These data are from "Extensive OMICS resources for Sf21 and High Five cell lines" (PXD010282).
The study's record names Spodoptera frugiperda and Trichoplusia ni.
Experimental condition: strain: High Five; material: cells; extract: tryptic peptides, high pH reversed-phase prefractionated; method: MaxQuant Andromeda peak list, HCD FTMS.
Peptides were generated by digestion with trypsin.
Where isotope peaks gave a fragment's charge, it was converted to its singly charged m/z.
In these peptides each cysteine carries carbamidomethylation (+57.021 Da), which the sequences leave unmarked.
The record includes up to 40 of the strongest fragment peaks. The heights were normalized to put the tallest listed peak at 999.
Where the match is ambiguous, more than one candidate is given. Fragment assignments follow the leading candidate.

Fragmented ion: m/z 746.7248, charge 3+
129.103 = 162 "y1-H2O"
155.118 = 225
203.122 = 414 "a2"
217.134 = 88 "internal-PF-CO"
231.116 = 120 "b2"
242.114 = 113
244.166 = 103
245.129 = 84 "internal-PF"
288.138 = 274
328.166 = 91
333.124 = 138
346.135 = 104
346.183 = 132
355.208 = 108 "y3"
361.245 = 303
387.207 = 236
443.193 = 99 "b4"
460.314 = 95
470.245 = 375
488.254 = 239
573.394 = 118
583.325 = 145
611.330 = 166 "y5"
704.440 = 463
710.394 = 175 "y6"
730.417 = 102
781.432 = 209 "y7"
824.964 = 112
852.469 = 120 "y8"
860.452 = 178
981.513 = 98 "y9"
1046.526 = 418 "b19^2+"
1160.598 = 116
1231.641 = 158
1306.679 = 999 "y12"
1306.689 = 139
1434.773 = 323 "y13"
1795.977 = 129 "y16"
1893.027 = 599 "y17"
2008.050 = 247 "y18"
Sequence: VMDPFTIKPLDEAAVQQHAK
Posterior probability: 99%
Competing matches: none found
Elemental formula: C100H160N26O30S
Intensity explained: 54%
Backbone bonds with an ion: 12 of 19
Species: Trichoplusia ni